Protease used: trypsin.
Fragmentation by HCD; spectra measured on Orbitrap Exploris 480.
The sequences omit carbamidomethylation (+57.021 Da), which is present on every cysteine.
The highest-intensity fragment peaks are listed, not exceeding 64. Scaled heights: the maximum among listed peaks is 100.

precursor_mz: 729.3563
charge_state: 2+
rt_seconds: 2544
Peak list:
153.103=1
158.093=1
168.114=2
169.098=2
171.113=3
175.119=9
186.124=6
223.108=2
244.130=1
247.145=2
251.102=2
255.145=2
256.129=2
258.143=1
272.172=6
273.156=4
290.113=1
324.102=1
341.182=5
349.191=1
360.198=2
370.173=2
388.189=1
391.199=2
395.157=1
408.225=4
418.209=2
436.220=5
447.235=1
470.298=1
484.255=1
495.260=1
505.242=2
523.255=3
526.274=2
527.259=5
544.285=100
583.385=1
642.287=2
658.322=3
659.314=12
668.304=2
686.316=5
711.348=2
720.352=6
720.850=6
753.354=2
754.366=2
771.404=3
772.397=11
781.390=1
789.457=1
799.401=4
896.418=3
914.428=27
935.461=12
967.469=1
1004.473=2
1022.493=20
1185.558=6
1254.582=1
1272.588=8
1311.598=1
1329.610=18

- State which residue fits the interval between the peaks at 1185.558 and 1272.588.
  Observed difference: 87.030. Matching residue: serine (S). Residue mass: 87.032.

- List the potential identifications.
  {"KGSYSYIDPSGQR": "confident, 99%"}

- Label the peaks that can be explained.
  158.093: y1-NH3 | 168.114: b2-H2O | 169.098: b2-NH3 | 175.119: y1 | 186.124: b2 | 223.108: int(SY-CO) | 251.102: int(SY) | 255.145: b3-H2O | 256.129: b3-NH3 | 273.156: b3 | 360.198: y3 | 370.173: int(PSGQ) | 391.199: b7-H2O++ | 395.157: int(GSYS) | 408.225: a4 | 418.209: b4-H2O | 436.220: b4 | 447.235: y4 | 495.260: a5 | 505.242: b5-H2O | 523.255: b5 | 526.274: y5-H2O | 527.259: y5-NH3 | 544.285: y5 | 658.322: a6 | 659.314: y6 | 668.304: b6-H2O | 686.316: b6 | 720.352: precursor-H2O++ | 720.850: precursor-NH3++ | 771.404: a7 | 772.397: y7 | 781.390: b7-H2O | 799.401: b7 | 896.418: b8-H2O | 914.428: b8 | 935.461: y8 | 1004.473: y9-H2O | 1022.493: y9 | 1185.558: y10 | 1254.582: y11-H2O | 1272.588: y11 | 1311.598: y12-H2O | 1329.610: y12

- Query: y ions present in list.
  y1, y3, y4, y5, y6, y7, y8, y9, y10, y11 and y12.

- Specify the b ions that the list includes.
  b2, b3, b4, b5, b6, b7 and b8.

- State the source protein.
  Putative cuticle protein (BmorCPR10, C0H6K1), residues 73 to 85.

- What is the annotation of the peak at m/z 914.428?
  Peak m/z 914.428 -> b8: the first 8 residues (KGSYSYID), charge 1+.